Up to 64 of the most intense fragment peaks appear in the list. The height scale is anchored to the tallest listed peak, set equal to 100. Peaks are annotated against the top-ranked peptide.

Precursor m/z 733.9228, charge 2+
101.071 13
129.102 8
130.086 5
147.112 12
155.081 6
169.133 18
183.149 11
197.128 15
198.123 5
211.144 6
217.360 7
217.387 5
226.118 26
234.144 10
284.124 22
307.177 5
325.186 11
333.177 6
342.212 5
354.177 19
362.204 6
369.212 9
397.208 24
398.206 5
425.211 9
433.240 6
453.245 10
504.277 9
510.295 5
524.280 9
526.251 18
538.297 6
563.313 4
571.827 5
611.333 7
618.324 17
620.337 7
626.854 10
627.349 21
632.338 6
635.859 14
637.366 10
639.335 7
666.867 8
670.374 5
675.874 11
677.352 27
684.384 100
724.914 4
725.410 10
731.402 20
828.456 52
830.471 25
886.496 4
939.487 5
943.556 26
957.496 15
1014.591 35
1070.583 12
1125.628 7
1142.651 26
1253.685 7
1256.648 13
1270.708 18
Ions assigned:
y1 +K 147.112
y3 +GE 333.177
y5 +RE 618.324
y6 +I 731.402
y7 +V 830.471
y8 +L 943.556
y9 +A 1014.591
y10 +Q 1142.651
y10(2+) 571.827
y11 +Q 1270.708
y11(2+) 635.859
y12(2+) +P 684.384
b2 +VP 197.128
b3 +Q 325.186
b4 +Q 453.245
b5 +A 524.280
b6 +L 637.366
y1-18 129.102
y1-17 130.086
y10-17 1125.628
y10-17(2+) 563.313
y11-17 1253.685
y11-18(2+) 626.854
y11-17(2+) 627.349
y12-17(2+) 675.874
b3-18 307.177
b6-17 620.337
a2 169.133
precursor-18(2+) 724.914
precursor-17(2+) 725.410
int PQ-28 198.123
int PQ 226.118
int PQQ 354.177
int PQQA 425.211
int PQQAL 538.297
Imm-Q 101.071
Leading candidate: VPQQALVIREGEK
Confidence: very strong
Formula: C64H111N19O20
Precursor mass error: +3.9 ppm
Backbone bonds with an ion: 10 of 12
Cleavage: one end was not made by the enzyme
Residues the ladder does not order: R9-E10, G11-E12

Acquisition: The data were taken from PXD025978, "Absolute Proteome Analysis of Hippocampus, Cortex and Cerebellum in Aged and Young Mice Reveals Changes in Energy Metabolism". Sample organism: Mus musculus. Experimental condition: strain: C57BL/10J; extract: SDS lysate, MED FASP LysC and trypsin digest. Protease for the digest: trypsin. The instrument in this experiment was Q Exactive HF; ions were fragmented by HCD.